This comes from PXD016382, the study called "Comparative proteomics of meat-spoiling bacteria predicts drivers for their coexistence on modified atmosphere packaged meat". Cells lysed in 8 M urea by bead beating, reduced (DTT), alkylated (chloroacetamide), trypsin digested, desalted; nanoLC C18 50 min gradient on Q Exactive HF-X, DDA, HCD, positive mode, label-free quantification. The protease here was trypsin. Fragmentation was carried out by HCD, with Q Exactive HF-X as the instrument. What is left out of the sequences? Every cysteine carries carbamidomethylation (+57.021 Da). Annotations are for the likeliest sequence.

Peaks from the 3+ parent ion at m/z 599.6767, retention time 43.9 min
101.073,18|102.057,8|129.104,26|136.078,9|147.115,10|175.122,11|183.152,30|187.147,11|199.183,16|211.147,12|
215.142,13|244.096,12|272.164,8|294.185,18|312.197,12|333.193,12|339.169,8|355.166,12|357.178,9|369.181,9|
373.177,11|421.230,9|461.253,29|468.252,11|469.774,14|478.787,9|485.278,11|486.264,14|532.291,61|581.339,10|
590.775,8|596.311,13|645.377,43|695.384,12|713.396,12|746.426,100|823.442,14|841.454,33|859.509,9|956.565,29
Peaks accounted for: 175.122 (y1); 333.193 (y3); 461.253 (y4); 532.291 (y5); 645.377 (y6); 746.426 (y7); 859.509 (y8); 956.565 (y9); 478.787 (y9^2); 244.096 (b2); 357.178 (b3); 485.278 (b4); 713.396 (b6); 841.454 (b7); 421.230 (b7^2); 339.169 (b3-18); 468.252 (b4-17); 596.311 (b5-18); 695.384 (b6-18); 823.442 (b7-18); 102.057 (a1); 183.152 (internal PL-28); 187.147 (internal LT-28); 211.147 (internal PL); 215.142 (internal LT); 294.185 (internal PLT-18); 312.197 (internal PLT); 101.073 (imm(Q))
First choice: ENLKEVQPLTLAQASR, probability 99%
PTMs: none; Calculated mass: 1795.9792 Da; Mass error: +16.2 ppm; Explained intensity: 79%; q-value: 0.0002; Source protein: tRNA uridine 5-carboxymethylaminomethyl modification enzyme MnmG (trmF, A0A1D2KGJ1); Taxon: Brochothrix thermosphacta; Precursor neutral mass: 1796.008 Da; Order taken from the database: E1-N2, E5-V6, A14-S15